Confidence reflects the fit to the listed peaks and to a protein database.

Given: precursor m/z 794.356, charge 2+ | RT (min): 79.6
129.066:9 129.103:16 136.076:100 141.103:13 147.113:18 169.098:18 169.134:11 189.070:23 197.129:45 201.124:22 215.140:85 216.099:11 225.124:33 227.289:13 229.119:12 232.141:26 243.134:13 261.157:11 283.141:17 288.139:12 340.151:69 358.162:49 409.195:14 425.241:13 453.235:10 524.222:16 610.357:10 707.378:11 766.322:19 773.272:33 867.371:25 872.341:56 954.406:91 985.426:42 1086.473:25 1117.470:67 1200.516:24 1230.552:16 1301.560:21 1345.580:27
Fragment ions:
y1 +K: 147.113
y3 +C(+45.99)I: 409.195
y4 +D: 524.222
y6 +NQ: 766.322
y7 +T: 867.371
y8 +S: 954.406
y9 +Y: 1117.470
y10 +L: 1230.552
y11 +D: 1345.580
b2 +EI: 243.134
b3 +D: 358.162
y1-H2O: 129.103
b2-H2O: 225.124
b3-H2O: 340.151
b4-H2O: 453.235
a2: 215.140
ID-CO internal: 201.124
TN internal: 216.099
ID internal: 229.119
immonium Y: 136.076
Proposed sequence: EIDLYSTNQDC(+45.99)IK (prob. 99%)
Molecular formula: C66H106N16O25S2
Matched intensity: 62%
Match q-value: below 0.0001

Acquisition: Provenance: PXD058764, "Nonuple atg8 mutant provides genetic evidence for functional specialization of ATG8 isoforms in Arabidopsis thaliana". Sample organism: Arabidopsis thaliana. The sample: strain: Col-0; material: seedlings, 7-day-old; extract: streptavidin pull-down of biotinylated proteins, on-bead trypsin digest. Protease: trypsin. Fragment spectra were generated by HCD and measured on Orbitrap Exploris 480.